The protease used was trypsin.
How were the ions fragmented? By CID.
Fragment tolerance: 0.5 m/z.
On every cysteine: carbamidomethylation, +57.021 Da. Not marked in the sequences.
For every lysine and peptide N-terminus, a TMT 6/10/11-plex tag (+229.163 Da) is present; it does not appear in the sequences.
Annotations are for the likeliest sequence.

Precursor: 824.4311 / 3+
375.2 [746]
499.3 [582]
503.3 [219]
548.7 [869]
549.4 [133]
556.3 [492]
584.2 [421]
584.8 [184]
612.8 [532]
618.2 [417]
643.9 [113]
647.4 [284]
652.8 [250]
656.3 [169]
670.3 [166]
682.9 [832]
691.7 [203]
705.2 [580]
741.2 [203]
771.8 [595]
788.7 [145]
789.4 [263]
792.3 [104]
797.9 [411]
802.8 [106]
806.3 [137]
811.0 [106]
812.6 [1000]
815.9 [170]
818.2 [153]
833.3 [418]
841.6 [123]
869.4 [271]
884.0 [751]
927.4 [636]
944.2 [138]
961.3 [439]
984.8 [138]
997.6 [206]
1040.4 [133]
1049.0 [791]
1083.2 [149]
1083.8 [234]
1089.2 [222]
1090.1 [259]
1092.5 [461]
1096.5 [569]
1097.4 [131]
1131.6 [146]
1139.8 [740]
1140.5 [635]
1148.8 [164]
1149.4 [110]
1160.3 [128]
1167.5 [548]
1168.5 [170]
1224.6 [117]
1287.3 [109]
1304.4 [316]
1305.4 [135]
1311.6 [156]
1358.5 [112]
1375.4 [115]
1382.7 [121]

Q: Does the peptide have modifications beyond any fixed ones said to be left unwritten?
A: No, nothing to report.

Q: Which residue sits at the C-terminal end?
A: Arginine, i.e. R.

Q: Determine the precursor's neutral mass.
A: From (m/z − 1.00728) × 3 we get 2470.271 Da.

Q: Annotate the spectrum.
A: y3 375.2; y4 503.3; b3 556.3; b10^2+ 612.8; y5 618.2; y12-H2O^2+ 643.9; b11-H2O^2+ 647.4; y12^2+ 652.8; b11^2+ 656.3; b4 670.3; b12-H2O^2+ 682.9; b12^2+ 691.7; y6 705.2; b5 741.2; b14-H2O^2+ 811.0; y7 833.3; b6 869.4; b15^2+ 884.0; b16^2+ 927.4; y8 961.3; b17^2+ 984.8; b18^2+ 1049.0; b19^2+ 1092.5; b8 1096.5; b8 isotope 1097.4; b20^2+ 1148.8; y10 1160.3; b9 1167.5; b9 isotope 1168.5; b10 1224.6; y12 1304.4; y12 isotope 1305.4; b11 1311.6; y13-NH3 1358.5; b12 1382.7

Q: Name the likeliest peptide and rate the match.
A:
#1 NLVNAQQVAGSAQQQSDQSIR [secure, 99%]

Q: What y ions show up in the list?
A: y3, y4, y5, y6, y7, y8, y10 and y12.